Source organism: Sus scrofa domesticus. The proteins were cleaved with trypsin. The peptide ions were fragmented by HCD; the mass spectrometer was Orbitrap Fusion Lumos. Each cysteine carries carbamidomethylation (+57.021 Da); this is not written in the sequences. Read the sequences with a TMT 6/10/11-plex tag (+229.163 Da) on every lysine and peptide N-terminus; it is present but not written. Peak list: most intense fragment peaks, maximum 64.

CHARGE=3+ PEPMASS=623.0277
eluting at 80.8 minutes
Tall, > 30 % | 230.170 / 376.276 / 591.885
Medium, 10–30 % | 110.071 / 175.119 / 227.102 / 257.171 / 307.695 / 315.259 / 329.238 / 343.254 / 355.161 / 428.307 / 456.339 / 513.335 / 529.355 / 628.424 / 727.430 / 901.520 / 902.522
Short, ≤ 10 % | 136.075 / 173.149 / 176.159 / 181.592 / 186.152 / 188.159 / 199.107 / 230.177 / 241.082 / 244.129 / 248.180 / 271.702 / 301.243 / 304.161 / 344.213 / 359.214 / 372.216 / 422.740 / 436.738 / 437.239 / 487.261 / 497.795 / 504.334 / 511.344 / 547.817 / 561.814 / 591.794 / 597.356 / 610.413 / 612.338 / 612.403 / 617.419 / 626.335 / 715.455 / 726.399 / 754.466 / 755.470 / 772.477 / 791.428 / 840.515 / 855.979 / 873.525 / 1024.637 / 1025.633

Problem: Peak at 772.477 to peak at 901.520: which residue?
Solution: With a residue mass of 129.043, glutamate (E) matches the gap of 129.043.

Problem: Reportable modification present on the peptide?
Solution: No modification to report.

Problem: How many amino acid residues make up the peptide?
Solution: Length: 13 residues.

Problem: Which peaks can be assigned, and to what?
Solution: y1 +K (376.276) | y2 +H (513.335) | y2^2 (257.171) | y3 +V (612.403) | b1 +V (329.238) | b2 +V (428.307) | b3 +T (529.355) | b4 +V (628.424) | b5 +S (715.455) | b6 +G (772.477) | b7 +E (901.520) | b3-H2O (511.344) | b4-H2O (610.413) | b6-H2O (754.466) | a1 (301.243) | a7 (873.525) | int VSG (244.129) | int PEQ (355.161) | imm. H (110.071) | whole tag (230.170)

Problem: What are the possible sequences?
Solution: VVTVSGEPEQVHK
Assignment confidence: 0.99

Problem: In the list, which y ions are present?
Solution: y1, y2 and y3.

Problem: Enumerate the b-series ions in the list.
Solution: b1, b2, b3, b4, b5, b6 and b7.

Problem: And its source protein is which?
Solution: NOVA alternative splicing regulator 2 (NOVA2, A0A4X1VWF7), residues 179 to 191 (not unique: other genes encoding it, 1).